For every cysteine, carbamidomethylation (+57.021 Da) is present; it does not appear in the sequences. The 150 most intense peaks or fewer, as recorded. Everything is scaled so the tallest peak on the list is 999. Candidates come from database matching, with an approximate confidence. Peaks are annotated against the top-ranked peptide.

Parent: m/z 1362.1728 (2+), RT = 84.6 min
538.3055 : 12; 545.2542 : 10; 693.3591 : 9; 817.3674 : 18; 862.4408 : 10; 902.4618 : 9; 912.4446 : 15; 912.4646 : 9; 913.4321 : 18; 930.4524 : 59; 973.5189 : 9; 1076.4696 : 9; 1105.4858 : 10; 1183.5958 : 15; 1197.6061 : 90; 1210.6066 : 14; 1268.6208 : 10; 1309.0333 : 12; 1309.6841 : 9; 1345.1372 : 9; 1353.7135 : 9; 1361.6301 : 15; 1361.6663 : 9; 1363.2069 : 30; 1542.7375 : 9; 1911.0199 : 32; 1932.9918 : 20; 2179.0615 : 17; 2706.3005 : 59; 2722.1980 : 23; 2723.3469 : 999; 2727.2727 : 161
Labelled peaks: 545.2542 -> b5; 817.3674 -> b8; 902.4618 -> a9; 912.4446 -> b9-H2O; 913.4321 -> b9-NH3; 930.4524 -> b9; 1183.5958 -> b12; 1197.6061 -> y11; 2723.3469 -> parent
Putative peptide: STQDIANSLPGVNASAPPGFGGFVTYR
Assignment confidence: 0.90
Other contenders: none close
Calculated monoisotopic mass: 2722.3351 Da | Matched intensity: 71% | Cleavages seen: 5 of 26 | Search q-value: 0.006

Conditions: Proteolysis was carried out with trypsin. MS instrument: timsTOF HT.